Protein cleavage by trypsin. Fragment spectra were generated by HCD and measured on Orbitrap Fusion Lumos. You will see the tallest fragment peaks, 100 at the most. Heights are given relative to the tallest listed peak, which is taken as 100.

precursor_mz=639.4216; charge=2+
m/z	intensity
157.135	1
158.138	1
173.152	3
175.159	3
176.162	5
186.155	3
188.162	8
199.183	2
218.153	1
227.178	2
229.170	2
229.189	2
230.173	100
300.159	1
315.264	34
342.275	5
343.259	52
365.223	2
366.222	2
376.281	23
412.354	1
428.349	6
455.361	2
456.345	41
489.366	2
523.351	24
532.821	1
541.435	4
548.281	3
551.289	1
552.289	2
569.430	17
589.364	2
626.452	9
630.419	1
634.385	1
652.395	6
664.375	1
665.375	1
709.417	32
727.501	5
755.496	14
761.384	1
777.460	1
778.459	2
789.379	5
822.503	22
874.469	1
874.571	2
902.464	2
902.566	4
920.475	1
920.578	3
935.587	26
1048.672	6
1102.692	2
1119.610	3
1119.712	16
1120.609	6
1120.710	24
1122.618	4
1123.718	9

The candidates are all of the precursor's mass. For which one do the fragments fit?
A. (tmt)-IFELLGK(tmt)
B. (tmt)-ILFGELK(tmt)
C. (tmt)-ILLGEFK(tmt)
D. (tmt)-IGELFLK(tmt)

C fits best. Series b and y, matched ions: 4 for A, 7 for B, 12 for C and 5 for D.

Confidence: almost certain, 99%
Ion assignments: 376.281 y(1)+ | 523.351 y(2)+ | 652.395 y(3)+ | 709.417 y(4)+ | 822.503 y(5)+ | 935.587 y(6)+ | 343.259 b(1)+ | 456.345 b(2)+ | 569.430 b(3)+ | 626.452 b(4)+ | 755.496 b(5)+ | 902.566 b(6)+ | 634.385 y(3)-H2O+ | 315.264 a(1)+ | 428.349 a(2)+ | 541.435 a(3)+ | 727.501 a(5)+ | 874.571 a(6)+ | 630.419 precursor-H2O++ | 199.183 LL-CO internal | 227.178 LL internal | 300.159 LGE internal | 230.173 tag ion